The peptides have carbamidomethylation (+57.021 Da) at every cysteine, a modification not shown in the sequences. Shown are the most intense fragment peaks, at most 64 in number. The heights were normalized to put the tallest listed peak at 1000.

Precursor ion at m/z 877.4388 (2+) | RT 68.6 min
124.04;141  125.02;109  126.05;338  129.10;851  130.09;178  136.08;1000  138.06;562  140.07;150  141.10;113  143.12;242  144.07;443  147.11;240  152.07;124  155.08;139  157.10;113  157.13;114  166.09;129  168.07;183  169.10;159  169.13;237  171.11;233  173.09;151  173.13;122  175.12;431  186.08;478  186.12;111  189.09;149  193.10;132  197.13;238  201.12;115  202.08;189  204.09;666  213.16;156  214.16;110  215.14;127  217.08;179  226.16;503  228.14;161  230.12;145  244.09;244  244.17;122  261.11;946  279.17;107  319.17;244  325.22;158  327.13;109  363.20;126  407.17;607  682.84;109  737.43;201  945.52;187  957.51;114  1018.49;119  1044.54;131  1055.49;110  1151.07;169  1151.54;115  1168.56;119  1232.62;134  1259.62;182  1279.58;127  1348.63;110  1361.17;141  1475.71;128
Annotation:
166.09 → y1
279.17 → y2
197.13 → b2
325.22 → b3
737.43 → b7
957.51 → b9
1044.54 → b10
1232.62 → b12
1475.71 → b14
169.13 → a2
136.08 → Imm-Y
Likeliest peptide: VPKPVSEYGSSTDQIF
Chance of being right: 95%
Modified residues: none
Molecular formula: C79H120N18O27
Calculated monoisotopic mass: 1752.8570 Da
Precursor mass error: +3.4 ppm
Bonds covered: 8 of 15
Protein: Glutamate synthase (NADPH) large chain (KsCSTR_11170, Q1PYI0)
Residues: 429-444
Neutral mass: 1752.863 Da
Termini: one end was not made by the enzyme

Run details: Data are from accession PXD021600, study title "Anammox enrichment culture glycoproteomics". The study covers Candidatus Kuenenia stuttgartensis and Candidatus Brocadia sapporoensis. The sample: material: enrichment culture biomass. Proteolysis: trypsin. Acquisition details: instrument Q Exactive, fragmentation HCD.